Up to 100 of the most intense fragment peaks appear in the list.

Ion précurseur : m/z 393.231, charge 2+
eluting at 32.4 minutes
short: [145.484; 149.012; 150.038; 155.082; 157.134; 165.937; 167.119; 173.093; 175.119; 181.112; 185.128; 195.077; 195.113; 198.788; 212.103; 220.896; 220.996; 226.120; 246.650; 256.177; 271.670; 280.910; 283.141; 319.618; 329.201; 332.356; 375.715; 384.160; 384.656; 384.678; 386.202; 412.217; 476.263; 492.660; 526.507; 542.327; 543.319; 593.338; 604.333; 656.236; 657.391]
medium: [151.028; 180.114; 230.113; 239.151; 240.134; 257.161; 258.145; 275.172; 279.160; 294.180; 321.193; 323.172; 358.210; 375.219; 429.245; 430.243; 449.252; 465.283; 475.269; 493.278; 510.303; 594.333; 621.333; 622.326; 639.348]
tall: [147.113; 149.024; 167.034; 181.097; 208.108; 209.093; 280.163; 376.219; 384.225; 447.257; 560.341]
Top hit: QPLATQK
Estimated confidence: 0.99
Lower-ranked matches: none close
Mods: none | Molecular formula: C34H60N10O11 | Theoretical neutral mass: 784.4443 Da | Cleavages seen: 6 of 6 | Order not shown by the fragments: none
Annotated peaks: 147.113: y1+, 155.082: int(AT-H2O), 157.134: int(LA-CO), 173.093: int(AT), 185.128: int(LA), 208.108: b2-H2O+, 209.093: b2-NH3+, 212.103: int(TQ-H2O), 226.120: b2+, 230.113: int(TQ), 257.161: y2-H2O+, 258.145: y2-NH3+, 271.670: y5-H2O++, 275.172: y2+, 321.193: b3-H2O+, 329.201: y6++, 358.210: y3-H2O+, 376.219: y3+, 384.225: precursor-H2O++, 429.245: y4-H2O+, 447.257: y4+, 493.278: b5-H2O+, 542.327: y5-H2O+, 543.319: y5-NH3+, 560.341: y5+, 621.333: b6-H2O+, 622.326: b6-NH3+, 639.348: b6+, 657.391: y6+

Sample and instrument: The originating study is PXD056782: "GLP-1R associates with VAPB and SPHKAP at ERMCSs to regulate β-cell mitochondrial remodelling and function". The sample comes from Rattus norvegicus. Anti-FLAG bead pull-down of SNAP/FLAG-hGLP-1R from INS-1 832/3 lysates; on-bead trypsin digestion in 1 M urea, C18 desalting; nano-LC on 75 cm C18 column, 90 min gradient; Q Exactive positive-mode DDA top-12 HCD. Sample details: material: beta cell line (insulinoma cells); extract: anti-FLAG co-immunoprecipitate, on-bead tryptic digest. Proteins were subjected to digestion with trypsin. Spectra from Q Exactive, fragmentation method HCD.